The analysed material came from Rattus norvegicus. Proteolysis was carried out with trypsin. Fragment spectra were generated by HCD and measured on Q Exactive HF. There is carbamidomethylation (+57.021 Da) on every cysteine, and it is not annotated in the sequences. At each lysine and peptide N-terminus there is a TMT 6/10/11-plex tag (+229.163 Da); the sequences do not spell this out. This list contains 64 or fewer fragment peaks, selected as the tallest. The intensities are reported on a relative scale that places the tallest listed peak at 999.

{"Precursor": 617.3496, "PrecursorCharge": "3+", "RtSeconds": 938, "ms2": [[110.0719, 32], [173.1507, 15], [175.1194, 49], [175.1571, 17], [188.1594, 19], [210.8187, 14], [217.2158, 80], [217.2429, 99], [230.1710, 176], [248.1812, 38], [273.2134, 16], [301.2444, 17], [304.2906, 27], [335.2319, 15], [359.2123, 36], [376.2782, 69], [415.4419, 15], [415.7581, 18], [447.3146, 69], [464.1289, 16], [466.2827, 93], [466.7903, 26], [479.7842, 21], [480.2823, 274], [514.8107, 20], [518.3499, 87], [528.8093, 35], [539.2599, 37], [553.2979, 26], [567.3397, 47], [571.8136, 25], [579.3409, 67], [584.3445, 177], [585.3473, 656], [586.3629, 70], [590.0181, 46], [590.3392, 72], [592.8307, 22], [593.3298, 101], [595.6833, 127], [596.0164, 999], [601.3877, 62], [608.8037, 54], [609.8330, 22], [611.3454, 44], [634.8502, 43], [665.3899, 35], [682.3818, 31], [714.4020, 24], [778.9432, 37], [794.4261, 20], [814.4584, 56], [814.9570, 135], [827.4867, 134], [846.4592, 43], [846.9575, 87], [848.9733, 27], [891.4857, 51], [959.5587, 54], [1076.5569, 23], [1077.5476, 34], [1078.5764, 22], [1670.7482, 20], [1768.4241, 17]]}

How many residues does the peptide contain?
Residues: 10.

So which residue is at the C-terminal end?
That is lysine (K).

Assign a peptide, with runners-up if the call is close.
EKNEPEM[+15.9949]AAK
Estimated confidence: 99%

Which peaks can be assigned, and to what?
precursor-CH4SO^3 596.0164 | b4^2 480.2823 | whole tag 230.1710 | y6-CH4SO 827.4867 | b6^2 593.3298 | y3 518.3499 | y2 447.3146 | y1 376.2782 | y4-CH4SO 601.3877 | b4 959.5587 | y6 891.4857 | precursor-H2O^3 611.3454 | b1 359.2123 | b5^2 528.8093 | y4 665.3899 | y5 794.4261 | b3^2 415.7581

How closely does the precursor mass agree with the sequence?
m/z calculated: 617.3481. Resulting error: +2.5 ppm.

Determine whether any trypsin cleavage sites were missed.
1, C-terminal to K2.

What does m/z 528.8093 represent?
You are looking at b5^2 at m/z 528.8093, which corresponds to the first 5 residues (EKNEP), charge 2+.